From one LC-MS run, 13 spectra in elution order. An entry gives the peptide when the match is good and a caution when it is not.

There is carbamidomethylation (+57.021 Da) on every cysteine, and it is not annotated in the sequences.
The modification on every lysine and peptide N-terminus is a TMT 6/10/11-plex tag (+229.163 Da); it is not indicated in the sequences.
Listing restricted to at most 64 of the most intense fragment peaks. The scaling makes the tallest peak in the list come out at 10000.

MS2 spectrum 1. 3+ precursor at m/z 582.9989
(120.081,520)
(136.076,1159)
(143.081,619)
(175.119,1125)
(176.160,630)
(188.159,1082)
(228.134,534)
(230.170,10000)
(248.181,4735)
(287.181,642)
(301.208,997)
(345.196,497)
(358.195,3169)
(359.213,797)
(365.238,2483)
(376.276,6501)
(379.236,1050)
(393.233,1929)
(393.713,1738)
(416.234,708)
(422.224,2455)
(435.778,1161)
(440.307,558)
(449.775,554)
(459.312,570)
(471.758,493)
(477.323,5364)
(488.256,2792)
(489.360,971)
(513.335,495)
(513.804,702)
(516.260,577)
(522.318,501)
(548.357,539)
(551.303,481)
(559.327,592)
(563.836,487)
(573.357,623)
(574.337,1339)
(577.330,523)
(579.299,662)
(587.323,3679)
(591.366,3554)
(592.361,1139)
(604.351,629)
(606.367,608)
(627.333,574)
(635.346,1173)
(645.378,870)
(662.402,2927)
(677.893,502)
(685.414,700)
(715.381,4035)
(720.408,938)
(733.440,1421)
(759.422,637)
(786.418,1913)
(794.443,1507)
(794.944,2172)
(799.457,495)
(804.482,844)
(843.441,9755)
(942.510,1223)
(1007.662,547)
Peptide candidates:
1. EEVQAGVAAANTK with an M+1 precursor 99%
Mods: only the fixed ones
Molecular formula: C69[13C]8H130N18[15N]2O25
Bonds covered: 12 of 12
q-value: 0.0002
Protein's organism: Homo sapiens
Order not fixed by the main ion series: none
Annotated peaks:
376.28 → y1
477.32 → y2
591.37 → y3
662.40 → y4
733.44 → y5
804.48 → y6
359.21 → b1
488.26 → b2
587.32 → b3
715.38 → b4
786.42 → b5
843.44 → b6
942.51 → b7
459.31 → y2-H2O
573.36 → y3-H2O
574.34 → y3-NH3
287.18 → y3-H2O^2
645.38 → y4-NH3
559.33 → a3
143.08 → AA internal
228.13 → VQ internal
230.17 → intact tag

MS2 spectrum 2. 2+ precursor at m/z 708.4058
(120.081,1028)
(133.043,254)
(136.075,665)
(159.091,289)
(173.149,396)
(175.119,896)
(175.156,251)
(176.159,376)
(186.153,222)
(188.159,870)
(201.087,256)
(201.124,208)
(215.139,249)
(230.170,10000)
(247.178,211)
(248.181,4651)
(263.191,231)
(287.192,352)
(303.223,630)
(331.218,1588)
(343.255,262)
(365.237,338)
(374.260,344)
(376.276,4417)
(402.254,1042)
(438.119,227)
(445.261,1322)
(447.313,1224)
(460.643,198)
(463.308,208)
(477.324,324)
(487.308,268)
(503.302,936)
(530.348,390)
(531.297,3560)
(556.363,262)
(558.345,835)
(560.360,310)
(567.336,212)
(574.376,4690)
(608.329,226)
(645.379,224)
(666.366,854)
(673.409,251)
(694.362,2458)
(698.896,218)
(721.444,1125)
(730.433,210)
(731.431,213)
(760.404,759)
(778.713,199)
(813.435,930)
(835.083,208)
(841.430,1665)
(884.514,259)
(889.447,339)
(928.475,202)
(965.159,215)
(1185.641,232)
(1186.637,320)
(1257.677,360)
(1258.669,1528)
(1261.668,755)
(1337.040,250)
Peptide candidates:
1. TAEYFPTK with an M+1 precursor 99%
Mods: only the fixed ones
Molecular formula: C61[13C]8H105N11[15N]2O18
Bonds covered: 7 of 7
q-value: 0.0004
Protein's organism: Homo sapiens
Order not fixed by the main ion series: none
Annotated peaks:
376.28 → y1
477.32 → y2
574.38 → y3
721.44 → y4
884.51 → y5
331.22 → b1
402.25 → b2
531.30 → b3
694.36 → b4
841.43 → b5
556.36 → y3-H2O
303.22 → a1
374.26 → a2
503.30 → a3
666.37 → a4
813.44 → a5
698.90 → p-H2O^2
201.09 → AE internal
120.08 → imm F
136.08 → imm Y
230.17 → intact tag

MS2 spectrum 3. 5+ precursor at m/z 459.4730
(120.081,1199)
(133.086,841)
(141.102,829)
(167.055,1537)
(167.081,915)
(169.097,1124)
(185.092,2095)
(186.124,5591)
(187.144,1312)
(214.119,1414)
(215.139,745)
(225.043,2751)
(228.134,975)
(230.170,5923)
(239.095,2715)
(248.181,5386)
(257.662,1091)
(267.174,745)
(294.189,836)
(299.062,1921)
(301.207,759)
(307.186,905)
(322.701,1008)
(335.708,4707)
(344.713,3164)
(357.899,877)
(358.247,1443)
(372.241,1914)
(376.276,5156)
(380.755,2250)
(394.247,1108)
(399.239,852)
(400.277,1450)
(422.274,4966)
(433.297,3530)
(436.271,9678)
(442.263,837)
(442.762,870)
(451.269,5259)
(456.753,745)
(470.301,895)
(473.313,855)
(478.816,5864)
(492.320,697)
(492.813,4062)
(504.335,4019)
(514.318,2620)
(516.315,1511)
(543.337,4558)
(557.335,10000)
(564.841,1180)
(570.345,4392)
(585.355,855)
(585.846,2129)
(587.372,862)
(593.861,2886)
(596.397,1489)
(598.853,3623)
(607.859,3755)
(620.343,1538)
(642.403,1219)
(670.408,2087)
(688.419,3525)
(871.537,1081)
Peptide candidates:
1. FRPLQLETINVTM(+15.99)AGK with an M+1 precursor 85%
2. none of these 15%
Mods: oxidation on M13
Molecular formula: C97[13C]8H176N24[15N]2O28S
Bonds covered: 9 of 15
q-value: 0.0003
Protein's organism: Homo sapiens
Order not fixed by the main ion series: F1-R2, P3-L4, I9-M13
Annotated peaks:
376.28 → y1
433.30 → y2
504.34 → y3
267.17 → b2^2
372.24 → b4^2
871.54 → b5
436.27 → b5^2
492.81 → b6^2
557.34 → b7^2
607.86 → b8^2
587.37 → y4-CH4SO
688.42 → y5-CH4SO
516.32 → b2-NH3
307.19 → b3-NH3^2
598.85 → b8-H2O^2
120.08 → imm F
230.17 → intact tag

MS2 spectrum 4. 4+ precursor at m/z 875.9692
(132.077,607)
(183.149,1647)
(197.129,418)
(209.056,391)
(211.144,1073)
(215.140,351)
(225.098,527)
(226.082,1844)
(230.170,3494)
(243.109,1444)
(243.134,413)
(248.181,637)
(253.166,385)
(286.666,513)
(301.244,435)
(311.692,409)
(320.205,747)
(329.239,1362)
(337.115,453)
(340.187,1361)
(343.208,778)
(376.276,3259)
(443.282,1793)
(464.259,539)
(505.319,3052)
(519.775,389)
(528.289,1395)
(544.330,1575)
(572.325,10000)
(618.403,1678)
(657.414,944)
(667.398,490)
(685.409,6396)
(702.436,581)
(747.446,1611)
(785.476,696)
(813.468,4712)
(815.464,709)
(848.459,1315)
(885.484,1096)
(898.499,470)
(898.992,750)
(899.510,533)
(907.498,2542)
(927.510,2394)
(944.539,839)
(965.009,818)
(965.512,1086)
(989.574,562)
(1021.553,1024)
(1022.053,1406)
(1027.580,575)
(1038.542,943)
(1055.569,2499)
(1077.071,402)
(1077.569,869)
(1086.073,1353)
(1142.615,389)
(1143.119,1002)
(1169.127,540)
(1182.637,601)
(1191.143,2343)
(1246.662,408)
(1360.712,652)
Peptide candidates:
1. VNELQNQPLELDTM(+15.99)LRNEQLEEIEK with an M+1 precursor 75%
2. VNELQNQP(+15.99)LELDTMLRNEQLEEIEK with an M+1 precursor 20%
Localization is not certain.
Protein's organism: Homo sapiens
Annotated peaks (first sequence):
376.28 → y1
505.32 → y2
253.17 → y2^2
618.40 → y3
747.45 → y4
989.57 → y6
1360.71 → y9
329.24 → b1
443.28 → b2
572.33 → b3
685.41 → b4
813.47 → b5
927.51 → b6
1055.57 → b7
667.40 → b4-H2O
1038.54 → b7-NH3
301.24 → a1
544.33 → a3
657.41 → a4
785.48 → a5
899.51 → a6
1027.58 → a7
183.15 → PL-CO internal
211.14 → PL internal
215.14 → EL-CO internal
243.11 → QN internal
243.13 → EL internal
340.19 → PLE internal
230.17 → intact tag

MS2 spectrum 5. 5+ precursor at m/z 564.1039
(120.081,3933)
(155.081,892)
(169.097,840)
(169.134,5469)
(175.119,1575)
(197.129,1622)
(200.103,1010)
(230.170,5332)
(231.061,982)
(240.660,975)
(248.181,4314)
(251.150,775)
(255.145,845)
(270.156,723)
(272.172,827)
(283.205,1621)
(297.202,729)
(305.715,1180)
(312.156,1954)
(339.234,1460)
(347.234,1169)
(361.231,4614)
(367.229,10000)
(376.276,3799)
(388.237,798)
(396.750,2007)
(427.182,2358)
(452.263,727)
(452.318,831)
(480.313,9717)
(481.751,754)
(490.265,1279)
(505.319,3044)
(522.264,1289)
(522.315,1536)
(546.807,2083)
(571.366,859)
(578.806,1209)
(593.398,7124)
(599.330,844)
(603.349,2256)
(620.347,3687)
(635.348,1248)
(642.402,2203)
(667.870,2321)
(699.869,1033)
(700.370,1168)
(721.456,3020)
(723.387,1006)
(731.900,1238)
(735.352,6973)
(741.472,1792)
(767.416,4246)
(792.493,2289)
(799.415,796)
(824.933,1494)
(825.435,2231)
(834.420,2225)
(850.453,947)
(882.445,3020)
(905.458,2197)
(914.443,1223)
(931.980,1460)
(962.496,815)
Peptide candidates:
1. HLLQAPVDDAQEILHSRFPM(+15.99)PR with an M+1 precursor 85%
2. HLLQAPVDDAQEILHSRFP(+15.99)MPR with an M+1 precursor 10%
Localization is not certain.
Mods: oxidation on M20
Molecular formula: C122[13C]4H200N35[15N]O35S
Bonds covered: 14 of 21
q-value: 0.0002
Protein's organism: Homo sapiens
Order not fixed by the main ion series: P6-V7, A10-Q11, H15-F18, P19-M20
Annotated peaks (first sequence):
175.12 → y1
272.17 → y2
522.26 → y8^2
578.81 → y9^2
635.35 → y10^2
699.87 → y11^2
799.42 → y13^2
914.44 → y15^2
367.23 → b1
480.31 → b2
240.66 → b2^2
593.40 → b3
297.20 → b3^2
721.46 → b4
361.23 → b4^2
792.49 → b5
396.75 → b5^2
767.42 → b18^3
255.15 → y2-NH3
452.26 → y4-CH4SO
599.33 → y5-CH4SO
490.27 → y8-CH4SO^2
546.81 → y9-CH4SO^2
603.35 → y10-CH4SO^2
667.87 → y11-CH4SO^2
882.45 → y15-CH4SO^2
388.24 → b5-NH3^2
339.23 → a1
452.32 → a2
169.10 → AP internal
169.13 → PV-CO internal
197.13 → PV internal
200.10 → QA internal
231.06 → DD internal
251.15 → LH internal
312.16 → PVD internal
427.18 → PVDD internal
120.08 → imm F
230.17 → intact tag
700.37 → y11^2 iso1

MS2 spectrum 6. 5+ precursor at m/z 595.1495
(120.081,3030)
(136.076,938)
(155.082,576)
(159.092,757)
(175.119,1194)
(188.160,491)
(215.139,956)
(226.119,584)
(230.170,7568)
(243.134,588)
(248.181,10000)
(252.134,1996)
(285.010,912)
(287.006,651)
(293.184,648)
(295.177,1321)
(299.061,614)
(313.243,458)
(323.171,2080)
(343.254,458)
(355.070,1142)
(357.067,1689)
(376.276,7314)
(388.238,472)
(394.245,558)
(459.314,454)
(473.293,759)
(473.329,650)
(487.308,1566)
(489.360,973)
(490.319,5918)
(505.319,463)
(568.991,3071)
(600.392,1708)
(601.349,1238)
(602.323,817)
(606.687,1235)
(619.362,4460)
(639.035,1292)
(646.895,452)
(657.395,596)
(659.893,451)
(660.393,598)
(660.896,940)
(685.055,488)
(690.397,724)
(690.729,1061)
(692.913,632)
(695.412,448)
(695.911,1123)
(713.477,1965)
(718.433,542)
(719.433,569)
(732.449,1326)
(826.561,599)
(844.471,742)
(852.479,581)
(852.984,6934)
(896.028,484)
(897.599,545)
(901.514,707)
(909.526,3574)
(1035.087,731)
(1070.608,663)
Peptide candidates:
1. GTVIIIANHGDRIDIPPGAVLENK with an M+1 precursor 99%
Mods: only the fixed ones
Molecular formula: C127[13C]8H226N34[15N]2O38
Bonds covered: 15 of 23
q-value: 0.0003
Protein's organism: Homo sapiens
Order not fixed by the main ion series: G1-T2, N8-D14, P17-G18
Annotated peaks:
376.28 → y1
490.32 → y2
619.36 → y3
732.45 → y4
388.24 → b2
487.31 → b3
600.39 → b4
713.48 → b5
826.56 → b6
897.60 → b7
852.98 → b14^2
568.99 → b14^3
909.53 → b15^2
606.69 → b15^3
639.04 → b16^3
1035.09 → b18^2
690.40 → b18^3
1070.61 → b19^2
473.29 → y2-NH3
601.35 → y3-H2O
844.47 → b14-NH3^2
459.31 → a3
155.08 → PG internal
215.14 → LE-CO internal
226.12 → PGA internal
243.13 → LE internal
252.13 → PPG internal
323.17 → PPGA internal
230.17 → intact tag
690.73 → b18^3 iso1

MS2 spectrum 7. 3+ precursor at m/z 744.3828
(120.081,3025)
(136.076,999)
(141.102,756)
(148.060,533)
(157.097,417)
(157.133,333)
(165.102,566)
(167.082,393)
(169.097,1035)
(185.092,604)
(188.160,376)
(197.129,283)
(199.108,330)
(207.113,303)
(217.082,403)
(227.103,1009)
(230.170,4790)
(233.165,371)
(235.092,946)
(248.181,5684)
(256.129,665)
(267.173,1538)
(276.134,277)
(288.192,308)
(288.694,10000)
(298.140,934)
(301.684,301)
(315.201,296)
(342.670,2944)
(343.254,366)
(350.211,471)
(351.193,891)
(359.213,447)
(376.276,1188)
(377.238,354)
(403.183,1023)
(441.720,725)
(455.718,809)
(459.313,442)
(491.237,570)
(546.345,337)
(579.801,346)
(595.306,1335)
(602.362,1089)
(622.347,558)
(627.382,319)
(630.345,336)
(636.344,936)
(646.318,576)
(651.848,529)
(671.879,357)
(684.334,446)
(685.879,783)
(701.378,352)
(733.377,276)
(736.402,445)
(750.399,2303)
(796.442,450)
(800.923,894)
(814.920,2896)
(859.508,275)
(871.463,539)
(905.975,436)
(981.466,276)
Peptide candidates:
1. EINAREESLVEELSPASE 99%
Mods: only the fixed ones
Molecular formula: C91[13C]4H156N23[15N]O37
Bonds covered: 10 of 17
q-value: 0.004
Protein's organism: Homo sapiens
Order not fixed by the main ion series: I2-S8, P15-A16
Annotated peaks:
148.06 → y1
235.09 → y2
403.18 → y4
359.21 → b1
579.80 → b8^2
636.34 → b9^2
685.88 → b10^2
750.40 → b11^2
814.92 → b12^2
871.46 → b13^2
217.08 → y2-H2O
905.98 → b14-H2O^2
230.17 → intact tag

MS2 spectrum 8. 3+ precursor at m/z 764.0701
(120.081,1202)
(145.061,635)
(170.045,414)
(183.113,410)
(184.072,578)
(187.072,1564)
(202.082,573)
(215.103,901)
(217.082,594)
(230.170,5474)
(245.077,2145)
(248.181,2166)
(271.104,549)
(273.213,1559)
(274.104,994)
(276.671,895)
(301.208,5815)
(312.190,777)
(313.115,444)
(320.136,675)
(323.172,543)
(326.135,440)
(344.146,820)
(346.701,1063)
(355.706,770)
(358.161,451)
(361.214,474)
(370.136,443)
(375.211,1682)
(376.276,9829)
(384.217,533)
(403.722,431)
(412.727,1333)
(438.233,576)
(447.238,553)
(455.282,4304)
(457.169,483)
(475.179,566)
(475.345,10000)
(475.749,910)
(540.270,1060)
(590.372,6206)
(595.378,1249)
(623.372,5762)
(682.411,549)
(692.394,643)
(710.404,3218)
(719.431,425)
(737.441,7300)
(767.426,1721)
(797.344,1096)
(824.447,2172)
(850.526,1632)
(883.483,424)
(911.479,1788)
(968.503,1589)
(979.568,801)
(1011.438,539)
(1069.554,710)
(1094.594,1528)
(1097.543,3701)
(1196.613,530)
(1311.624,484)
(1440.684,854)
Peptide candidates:
1. APGPASGGSGEVDELFDVK 99%
Mods: only the fixed ones
Molecular formula: C95[13C]8H162N22[15N]2O34
Bonds covered: 16 of 18
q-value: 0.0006
Protein's organism: Homo sapiens
Order not fixed by the main ion series: P2-G3, P4-A5
Annotated peaks:
376.28 → y1
475.35 → y2
590.37 → y3
737.44 → y4
850.53 → y5
979.57 → y6
1094.59 → y7
301.21 → b1
455.28 → b3
623.37 → b5
710.40 → b6
767.43 → b7
824.45 → b8
911.48 → b9
968.50 → b10
1097.54 → b11
1196.61 → b12
1440.68 → b14
719.43 → y4-H2O
692.39 → b6-H2O
273.21 → a1
595.38 → a5
682.41 → a6
883.48 → a9
1069.55 → a11
145.06 → SG internal
184.07 → SGG-H2O internal
187.07 → GE internal
202.08 → SGG internal
215.10 → VD internal
217.08 → DE-CO internal
245.08 → DE internal
274.10 → SGE internal
323.17 → PGPA internal
326.14 → EVD-H2O internal
344.15 → EVD internal
358.16 → DEL internal
120.08 → imm F
230.17 → intact tag

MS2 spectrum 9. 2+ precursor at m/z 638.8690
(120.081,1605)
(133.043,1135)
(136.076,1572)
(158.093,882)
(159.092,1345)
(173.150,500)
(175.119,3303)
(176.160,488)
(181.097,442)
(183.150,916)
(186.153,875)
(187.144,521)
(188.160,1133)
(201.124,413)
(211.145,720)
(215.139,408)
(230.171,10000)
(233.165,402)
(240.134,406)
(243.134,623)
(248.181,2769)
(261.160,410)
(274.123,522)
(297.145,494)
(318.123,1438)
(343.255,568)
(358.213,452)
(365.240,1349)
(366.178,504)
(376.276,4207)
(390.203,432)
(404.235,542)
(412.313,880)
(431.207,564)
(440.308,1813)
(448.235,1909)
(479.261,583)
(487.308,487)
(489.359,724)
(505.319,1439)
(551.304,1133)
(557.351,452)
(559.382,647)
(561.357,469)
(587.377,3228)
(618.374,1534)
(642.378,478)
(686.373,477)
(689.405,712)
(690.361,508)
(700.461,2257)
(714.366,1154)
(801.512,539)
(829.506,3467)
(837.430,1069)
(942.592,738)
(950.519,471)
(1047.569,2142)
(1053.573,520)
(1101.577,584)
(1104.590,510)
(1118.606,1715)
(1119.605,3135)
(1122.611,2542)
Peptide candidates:
1. PLFLELCR 99%
Mods: only the fixed ones
Molecular formula: C56[13C]4H98N13[15N]O14S
Bonds covered: 7 of 7
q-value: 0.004
Protein's organism: Homo sapiens
Order not fixed by the main ion series: none
Annotated peaks:
175.12 → y1
448.24 → y3
690.36 → y5
837.43 → y6
950.52 → y7
440.31 → b2
587.38 → b3
700.46 → b4
829.51 → b5
942.59 → b6
158.09 → y1-NH3
318.12 → y2-NH3
431.21 → y3-NH3
412.31 → a2
559.38 → a3
801.51 → a5
390.20 → FLE internal
120.08 → imm F
133.04 → imm C(cam)
230.17 → intact tag

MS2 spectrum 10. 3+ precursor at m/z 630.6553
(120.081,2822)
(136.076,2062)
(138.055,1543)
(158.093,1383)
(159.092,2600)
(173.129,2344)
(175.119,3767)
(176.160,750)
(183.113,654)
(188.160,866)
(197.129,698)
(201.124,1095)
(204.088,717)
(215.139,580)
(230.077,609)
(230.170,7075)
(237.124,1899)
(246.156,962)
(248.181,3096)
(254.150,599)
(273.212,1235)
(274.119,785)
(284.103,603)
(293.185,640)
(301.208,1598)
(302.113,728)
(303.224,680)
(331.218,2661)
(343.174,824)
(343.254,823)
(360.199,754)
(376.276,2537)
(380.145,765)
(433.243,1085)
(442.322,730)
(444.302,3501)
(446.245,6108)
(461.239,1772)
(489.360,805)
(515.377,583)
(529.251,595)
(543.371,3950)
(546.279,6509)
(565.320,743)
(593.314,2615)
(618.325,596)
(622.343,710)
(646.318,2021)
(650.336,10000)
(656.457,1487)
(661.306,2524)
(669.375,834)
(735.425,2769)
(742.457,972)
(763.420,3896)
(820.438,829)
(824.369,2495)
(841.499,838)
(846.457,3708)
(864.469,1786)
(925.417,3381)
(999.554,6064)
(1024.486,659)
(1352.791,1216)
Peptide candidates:
1. TDFGLTVTYDWNAR with an M+2 precursor 99%
Mods: only the fixed ones
Molecular formula: C83[13C]4H127N20[15N]O26
Bonds covered: 13 of 13
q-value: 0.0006
Protein's organism: Homo sapiens
Order not fixed by the main ion series: none
Annotated peaks:
175.12 → y1
246.16 → y2
360.20 → y3
546.28 → y4
661.31 → y5
824.37 → y6
925.42 → y7
1024.49 → y8
331.22 → b1
446.25 → b2
593.31 → b3
650.34 → b4
763.42 → b5
864.47 → b6
158.09 → y1-NH3
343.17 → y3-NH3
529.25 → y4-NH3
846.46 → b6-H2O
303.22 → a1
565.32 → a3
622.34 → a4
735.43 → a5
173.13 → TV-CO internal
183.11 → TV-H2O internal
197.13 → LT-H2O internal
201.12 → TV internal
215.14 → LT internal
274.12 → DW-CO internal
302.11 → DW internal
380.15 → TYD internal
120.08 → imm F
136.08 → imm Y
159.09 → imm W
230.17 → intact tag

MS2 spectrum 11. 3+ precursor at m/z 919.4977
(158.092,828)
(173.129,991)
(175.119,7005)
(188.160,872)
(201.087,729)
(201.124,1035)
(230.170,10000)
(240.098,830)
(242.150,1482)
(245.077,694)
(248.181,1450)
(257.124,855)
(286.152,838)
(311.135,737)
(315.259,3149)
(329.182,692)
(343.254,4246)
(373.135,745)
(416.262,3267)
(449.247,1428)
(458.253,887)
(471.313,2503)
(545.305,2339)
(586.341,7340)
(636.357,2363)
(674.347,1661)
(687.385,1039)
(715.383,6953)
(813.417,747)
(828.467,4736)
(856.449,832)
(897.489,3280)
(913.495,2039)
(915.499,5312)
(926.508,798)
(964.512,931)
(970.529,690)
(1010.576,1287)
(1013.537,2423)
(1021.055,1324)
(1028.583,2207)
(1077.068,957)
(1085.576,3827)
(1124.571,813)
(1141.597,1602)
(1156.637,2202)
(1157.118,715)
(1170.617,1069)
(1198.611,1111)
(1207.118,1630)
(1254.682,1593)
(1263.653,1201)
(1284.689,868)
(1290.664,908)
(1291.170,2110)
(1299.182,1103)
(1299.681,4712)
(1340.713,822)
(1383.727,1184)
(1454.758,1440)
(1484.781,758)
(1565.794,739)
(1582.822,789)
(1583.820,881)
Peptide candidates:
1. LQDEISLQQAELQSLREELQR with an M+1 precursor 99%
Mods: only the fixed ones
Molecular formula: C114[13C]4H200N33[15N]O41
Bonds covered: 14 of 20
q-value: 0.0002
Protein's organism: Homo sapiens
Order not fixed by the main ion series: A10-E11, L12-R16, L19-Q20
Annotated peaks:
175.12 → y1
416.26 → y3
545.31 → y4
674.35 → y5
636.36 → y10^2
964.51 → y16^2
1021.06 → y17^2
1085.58 → y18^2
1207.12 → y20^2
343.25 → b1
471.31 → b2
586.34 → b3
715.38 → b4
828.47 → b5
915.50 → b6
1028.58 → b7
1156.64 → b8
1284.69 → b9
1484.78 → b11
1170.62 → b18^2
158.09 → y1-NH3
286.15 → y2-NH3
813.42 → y6-NH3
926.51 → y7-NH3
1013.54 → y8-NH3
1141.60 → y9-NH3
1254.68 → y10-NH3
1383.73 → y11-NH3
1454.76 → y12-NH3
1582.82 → y13-NH3
1077.07 → y18-NH3^2
1198.61 → y20-NH3^2
897.49 → b6-H2O
1010.58 → b7-H2O
315.26 → a1
687.39 → a4
913.50 → p-NH3^3
173.13 → IS-CO internal
201.09 → AE internal
201.12 → IS internal
242.15 → LQ internal
245.08 → DE internal
257.12 → QQ internal
329.18 → SLQ internal
373.14 → QDE internal
230.17 → intact tag
1583.82 → y13-NH3 iso1

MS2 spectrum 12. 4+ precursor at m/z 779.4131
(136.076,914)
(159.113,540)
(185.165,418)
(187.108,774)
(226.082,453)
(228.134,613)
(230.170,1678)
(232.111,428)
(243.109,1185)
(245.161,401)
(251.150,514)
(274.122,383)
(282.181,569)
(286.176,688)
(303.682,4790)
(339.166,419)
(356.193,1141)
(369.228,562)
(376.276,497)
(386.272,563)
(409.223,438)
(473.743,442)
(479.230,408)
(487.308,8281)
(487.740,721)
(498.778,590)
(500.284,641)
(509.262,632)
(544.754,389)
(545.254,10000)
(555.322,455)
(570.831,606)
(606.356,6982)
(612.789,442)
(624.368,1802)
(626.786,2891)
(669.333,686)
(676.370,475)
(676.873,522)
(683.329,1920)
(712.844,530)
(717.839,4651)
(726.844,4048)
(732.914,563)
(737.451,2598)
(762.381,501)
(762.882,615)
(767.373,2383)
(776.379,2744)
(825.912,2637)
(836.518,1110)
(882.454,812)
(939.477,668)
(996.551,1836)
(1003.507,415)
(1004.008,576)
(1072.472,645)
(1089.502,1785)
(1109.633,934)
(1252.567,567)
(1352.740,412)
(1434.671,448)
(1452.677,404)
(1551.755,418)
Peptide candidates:
1. RMPCAEDYLSVVLNQLCVLHE(-18.01)K 90%
Mods: dehydration on E21
Molecular formula: C131[13C]8H226N34[15N]2O38S3
Bonds covered: 17 of 21
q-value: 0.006
Protein's organism: Homo sapiens
Order not fixed by the main ion series: M2-E6
Annotated peaks:
376.28 → y1
487.31 → y2
624.37 → y3
737.45 → y4
369.23 → y4^2
836.52 → y5
996.55 → y6
498.78 → y6^2
1109.63 → y7
555.32 → y7^2
676.37 → y9^2
732.91 → y10^2
386.27 → b1
487.74 → b6^2
1089.50 → b7
545.25 → b7^2
1252.57 → b8
626.79 → b8^2
683.33 → b9^2
1452.68 → b10
726.84 → b10^2
1551.76 → b11
776.38 → b11^2
825.91 → b12^2
882.45 → b13^2
939.48 → b14^2
1003.51 → b15^2
606.36 → y3-H2O
303.68 → y3-H2O^2
500.28 → b2-NH3
479.23 → b6-NH3^2
1072.47 → b7-NH3
1434.67 → b10-H2O
717.84 → b10-H2O^2
767.37 → b11-H2O^2
159.11 → SV-CO internal
187.11 → SV internal
228.13 → LN internal
243.11 → NQ internal
251.15 → LH internal
274.12 → LC internal
286.18 → SVV internal
356.19 → LNQ internal
136.08 → imm Y
230.17 → intact tag
676.87 → y9^2 iso1
1004.01 → b15^2 iso1

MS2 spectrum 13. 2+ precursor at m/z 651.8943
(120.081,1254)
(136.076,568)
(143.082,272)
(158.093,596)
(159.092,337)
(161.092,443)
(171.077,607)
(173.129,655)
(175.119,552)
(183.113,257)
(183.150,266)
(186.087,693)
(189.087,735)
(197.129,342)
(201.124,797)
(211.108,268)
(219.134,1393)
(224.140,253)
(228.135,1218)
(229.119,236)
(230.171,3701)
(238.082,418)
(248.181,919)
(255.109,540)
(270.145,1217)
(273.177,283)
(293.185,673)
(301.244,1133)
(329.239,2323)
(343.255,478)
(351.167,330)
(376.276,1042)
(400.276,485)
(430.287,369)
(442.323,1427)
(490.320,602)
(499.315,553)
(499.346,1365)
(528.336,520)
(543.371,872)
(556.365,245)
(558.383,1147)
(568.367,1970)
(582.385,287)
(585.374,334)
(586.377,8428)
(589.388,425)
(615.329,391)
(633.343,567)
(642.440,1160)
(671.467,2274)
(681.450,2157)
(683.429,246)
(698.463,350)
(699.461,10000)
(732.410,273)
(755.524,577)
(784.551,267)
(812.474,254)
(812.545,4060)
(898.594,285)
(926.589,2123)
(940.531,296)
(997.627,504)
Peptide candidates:
1. VLGSILNASTV 99%
Mods: only the fixed ones
Molecular formula: C55[13C]4H104N13[15N]O18
Bonds covered: 9 of 10
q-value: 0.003
Protein's organism: Homo sapiens
Order not fixed by the main ion series: T10-V11
Annotated peaks:
219.13 → y2
329.24 → b1
442.32 → b2
499.35 → b3
586.38 → b4
699.46 → b5
812.55 → b6
926.59 → b7
997.63 → b8
201.12 → y2-H2O
568.37 → b4-H2O
681.45 → b5-H2O
301.24 → a1
558.38 → a4
671.47 → a5
784.55 → a6
898.59 → a7
158.09 → NA-CO internal
161.09 → ST-CO internal
171.08 → ST-H2O internal
186.09 → NA internal
189.09 → ST internal
228.14 → LN internal
230.17 → intact tag

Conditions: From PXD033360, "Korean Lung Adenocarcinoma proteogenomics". Source species: Homo sapiens. Conditions of this sample: material: lung tissue; clinical group: never-smoker lung adenocarcinoma without EGFR or ALK alteration; extract: tryptic peptides, high-pH reversed-phase fraction, global proteome; fraction: 1. The proteins had been digested by trypsin. Instrument and fragmentation method: Q Exactive, HCD.